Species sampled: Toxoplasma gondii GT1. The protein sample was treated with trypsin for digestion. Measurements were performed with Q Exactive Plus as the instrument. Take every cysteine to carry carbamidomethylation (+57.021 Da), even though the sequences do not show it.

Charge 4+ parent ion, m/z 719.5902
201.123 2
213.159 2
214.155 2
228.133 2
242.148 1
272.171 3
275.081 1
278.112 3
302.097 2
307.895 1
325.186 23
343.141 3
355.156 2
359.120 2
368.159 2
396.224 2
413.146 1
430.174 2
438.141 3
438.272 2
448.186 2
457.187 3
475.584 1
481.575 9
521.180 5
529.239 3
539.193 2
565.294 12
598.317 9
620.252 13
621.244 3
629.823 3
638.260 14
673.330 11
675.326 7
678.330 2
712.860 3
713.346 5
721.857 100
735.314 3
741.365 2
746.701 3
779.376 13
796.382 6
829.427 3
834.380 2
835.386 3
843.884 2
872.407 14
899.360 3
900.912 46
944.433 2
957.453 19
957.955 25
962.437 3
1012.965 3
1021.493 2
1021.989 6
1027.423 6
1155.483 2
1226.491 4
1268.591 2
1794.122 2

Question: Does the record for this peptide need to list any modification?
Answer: The answer is no.

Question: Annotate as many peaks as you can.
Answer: y10 = 829.427, y13(2+) = 565.294, y14(2+) = 629.823, y15(2+) = 673.330, y16(2+) = 721.857, y16(3+) = 481.575, y17(2+) = 779.376, y18(2+) = 843.884, y19(2+) = 872.407, y20(2+) = 900.912, y21(2+) = 957.453, y22(2+) = 1021.493, y24(3+) = 746.701, b2 = 278.112, b3 = 438.141, b4 = 539.193, b5 = 638.260, b6 = 735.314, b7 = 834.380, b8 = 962.437, y16-H2O(2+) = 712.860, y16-NH3(2+) = 713.346, y18-NH3(2+) = 835.386, y22-NH3(2+) = 1012.965, b4-H2O = 521.180, b5-H2O = 620.252, b8-H2O = 944.433, TV internal = 201.123, QL-CO internal = 214.155, VQ internal = 228.133, QL internal = 242.148, NC internal = 275.081, GED internal = 302.097, PVQ internal = 325.186, GGED internal = 359.120, PVQL internal = 438.272, y21(2+) isotope = 957.955

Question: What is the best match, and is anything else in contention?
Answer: {"YNCTVPVQLGGEDPSEGSRPGGGSGGGKR": "confident, 99%"}

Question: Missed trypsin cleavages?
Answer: It contains 1, located after K28.

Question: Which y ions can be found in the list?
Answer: y10, y13, y14, y15, y16, y17, y18, y19, y20, y21, y22 and y24.

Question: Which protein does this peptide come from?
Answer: SAG-related sequence SRS29C (TGGT1_233480, S7WBY8), residues 301 to 329.